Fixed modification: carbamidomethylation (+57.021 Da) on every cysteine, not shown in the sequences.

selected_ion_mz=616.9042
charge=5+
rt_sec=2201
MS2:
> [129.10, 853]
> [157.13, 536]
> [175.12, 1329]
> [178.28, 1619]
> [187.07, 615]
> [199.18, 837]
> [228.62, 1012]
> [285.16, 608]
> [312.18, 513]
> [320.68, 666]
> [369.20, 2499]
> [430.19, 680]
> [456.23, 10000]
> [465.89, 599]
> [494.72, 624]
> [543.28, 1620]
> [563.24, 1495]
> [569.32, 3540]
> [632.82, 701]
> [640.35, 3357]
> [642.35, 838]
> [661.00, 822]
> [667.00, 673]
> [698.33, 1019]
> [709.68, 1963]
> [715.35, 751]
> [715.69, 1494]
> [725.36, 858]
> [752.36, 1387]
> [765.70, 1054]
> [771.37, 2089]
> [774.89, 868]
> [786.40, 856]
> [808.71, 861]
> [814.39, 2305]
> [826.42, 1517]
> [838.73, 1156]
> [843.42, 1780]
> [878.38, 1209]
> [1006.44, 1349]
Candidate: KGEDLVGSLNGGHANVHPSQEQGEALSGHR
Certainty: very high
Modifications: none
Formula: C127H202N44O46
Bonds covered: 17 of 29
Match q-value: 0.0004
Protein match: UV radiation resistance-associated gene protein (UVRAG, Q9P2Y5)
Residues: 564-593
Neutral mass: 3079.485 Da
Order not shown by the fragments: K1-D4, G7-S8, L9-H13, A14-N15, P18-E21
Explained peaks:
175.12 y1
187.07 internal-GE
228.62 y4++
285.16 y5++
312.18 y2
320.68 y6++
369.20 y3
430.19 b4
456.23 y4
465.89 y13+++
543.28 b5
569.32 y5
632.82 b13++
640.35 y6
642.35 b6
698.33 y13++
709.68 b21+++
725.36 b15++
752.36 b22+++
765.70 y22+++
771.37 b23+++
774.89 b16++
786.40 b8
814.39 b24+++
826.42 y8
843.42 b17++

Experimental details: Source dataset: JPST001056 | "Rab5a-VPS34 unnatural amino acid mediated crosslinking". The sample was prepared from Homo sapiens. Sample conditions: material: SDS-PAGE gel band of crosslinked product (~126 kDa); treatment: crosslinking with Rab5a(Q79L)-GTP carrying BrCO6K at position 84; crosslinking partner: VPS34 complex II. Proteolysis was carried out with trypsin. The data come from Orbitrap Fusion Lumos.